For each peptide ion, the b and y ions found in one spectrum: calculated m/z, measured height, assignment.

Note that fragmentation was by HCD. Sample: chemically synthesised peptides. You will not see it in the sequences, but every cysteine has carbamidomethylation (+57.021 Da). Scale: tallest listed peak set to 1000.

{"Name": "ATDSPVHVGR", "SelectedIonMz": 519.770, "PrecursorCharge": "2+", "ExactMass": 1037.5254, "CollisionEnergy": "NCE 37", "ms2": [[173.092, 210, "b2"], [175.119, 870, "y1"], [232.140, 220, "y2"], [284.172, 30, "y5++"], [288.119, 90, "b3"], [331.209, 270, "y3"], [332.698, 340, "y6++"], [376.214, 300, "y7++"], [433.728, 60, "y8++"], [468.268, 560, "y4"], [484.251, 90, "y9++"], [567.336, 300, "y5"], [664.389, 1000, "y6"], [708.331, 30, "b7"], [751.421, 450, "y7"], [866.448, 560, "y8"], [967.496, 40, "y9"]]}

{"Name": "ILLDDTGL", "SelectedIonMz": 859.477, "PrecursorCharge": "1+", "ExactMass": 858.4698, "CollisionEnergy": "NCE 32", "ms2": [[132.102, 20, "y1"], [189.123, 70, "y2"], [227.175, 1000, "b2"], [290.171, 160, "y3"], [340.259, 80, "b3"], [405.198, 40, "y4"], [455.286, 100, "b4"], [520.225, 50, "y5"], [570.313, 90, "b5"], [633.309, 110, "y6"], [671.361, 70, "b6"], [728.383, 80, "b7"], [746.393, 50, "y7"]]}

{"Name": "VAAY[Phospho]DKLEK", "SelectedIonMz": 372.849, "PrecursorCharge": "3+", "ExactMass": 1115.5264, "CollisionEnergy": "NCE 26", "ms2": [[147.113, 170, "y1"], [171.113, 110, "b2"], [276.155, 70, "y2"], [389.239, 60, "y3"], [438.199, 260, "y6++"], [473.718, 1000, "y7++"], [509.236, 900, "y8++"], [517.334, 90, "y4"], [632.361, 170, "y5"], [875.391, 320, "y6"], [946.428, 80, "y7"]]}

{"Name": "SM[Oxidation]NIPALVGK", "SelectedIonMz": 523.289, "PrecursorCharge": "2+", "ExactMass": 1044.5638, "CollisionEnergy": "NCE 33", "ms2": [[147.113, 70, "y1"], [204.134, 220, "y2"], [235.075, 360, "b2"], [292.692, 20, "y6++"], [303.203, 170, "y3"], [349.118, 340, "b3"], [416.287, 70, "y4"], [462.202, 80, "b4"], [487.324, 50, "y5"], [584.377, 1000, "y6"], [697.461, 110, "y7"], [743.376, 20, "b7"], [811.504, 290, "y8"]]}

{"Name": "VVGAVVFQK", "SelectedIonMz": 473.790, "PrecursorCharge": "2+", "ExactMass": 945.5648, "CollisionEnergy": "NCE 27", "ms2": [[147.113, 10, "y1"], [199.144, 250, "b2"], [256.166, 50, "b3"], [275.171, 30, "y2"], [327.203, 60, "b4"], [422.240, 80, "y3"], [424.255, 30, "y8++"], [426.271, 20, "b5"], [521.308, 80, "y4"], [620.377, 80, "y5"], [691.414, 40, "y6"], [748.435, 1000, "y7"], [847.504, 110, "y8"]]}

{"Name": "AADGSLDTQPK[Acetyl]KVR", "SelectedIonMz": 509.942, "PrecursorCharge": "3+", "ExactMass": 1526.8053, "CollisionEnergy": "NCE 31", "ms2": [[143.081, 280, "b2"], [175.119, 60, "y1"], [258.108, 50, "b3"], [274.187, 40, "y2"], [335.224, 80, "y5++"], [402.282, 50, "y3"], [449.777, 140, "y7++"], [507.291, 190, "y8++"], [563.833, 240, "y9++"], [572.388, 20, "y4"], [607.349, 160, "y10++"], [635.859, 500, "y11++"], [669.441, 600, "y5"], [693.373, 1000, "y12++"], [728.891, 230, "y13++"], [797.499, 130, "y6"], [898.547, 190, "y7"], [1013.574, 220, "y8"], [1126.658, 30, "y9"]]}

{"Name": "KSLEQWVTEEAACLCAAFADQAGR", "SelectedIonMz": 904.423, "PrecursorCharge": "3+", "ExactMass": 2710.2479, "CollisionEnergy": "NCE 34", "ms2": [[175.119, 560, "y1"], [232.140, 180, "y2"], [303.178, 190, "y3"], [431.236, 750, "y4"], [458.261, 160, "b4"], [546.263, 370, "y5"], [551.282, 140, "b9++"], [586.320, 150, "b5"], [615.804, 270, "b10++"], [617.300, 510, "y6"], [651.322, 150, "b11++"], [764.369, 1000, "y7"], [772.399, 240, "b6"], [835.406, 870, "y8"], [871.467, 430, "b7"], [906.443, 700, "y9"], [972.515, 230, "b8"], [1066.474, 890, "y10"], [1101.557, 230, "b9"], [1179.557, 330, "y11"], [1230.600, 130, "b10"], [1301.637, 80, "b11"], [1339.588, 180, "y12"], [1372.674, 220, "b12"]]}

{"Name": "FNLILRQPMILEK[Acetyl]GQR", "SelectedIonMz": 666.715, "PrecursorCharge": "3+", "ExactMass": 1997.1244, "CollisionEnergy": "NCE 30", "ms2": [[175.119, 70, "y1"], [262.119, 880, "b2"], [265.656, 30, "y4++"], [303.178, 30, "y2"], [330.177, 60, "y5++"], [360.199, 230, "y3"], [375.203, 320, "b3"], [386.719, 80, "y6++"], [443.269, 190, "b7++"], [488.287, 40, "b4"], [491.795, 80, "b8++"], [530.305, 280, "y4"], [557.315, 150, "b9++"], [613.858, 30, "b10++"], [659.347, 440, "y5"], [699.388, 240, "y11++"], [755.930, 940, "y12++"], [757.472, 80, "b6"], [772.431, 680, "y6"], [812.472, 1000, "y13++"], [869.014, 910, "y14++"], [885.531, 510, "b7"], [926.035, 270, "y15++"], [982.583, 10, "b8"], [1016.556, 50, "y8"], [1113.609, 220, "y9"], [1226.708, 80, "b10"], [1241.667, 30, "y10"], [1339.792, 10, "b11"]]}

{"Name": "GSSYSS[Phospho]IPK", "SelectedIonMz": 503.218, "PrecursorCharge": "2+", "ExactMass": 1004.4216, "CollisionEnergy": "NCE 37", "ms2": [[145.061, 130, "b2"], [147.113, 170, "y1"], [244.166, 1000, "y2"], [357.250, 70, "y3"], [387.675, 10, "y6++"], [524.248, 20, "y4"], [611.280, 30, "y5"], [774.343, 30, "y6"], [861.375, 20, "y7"]]}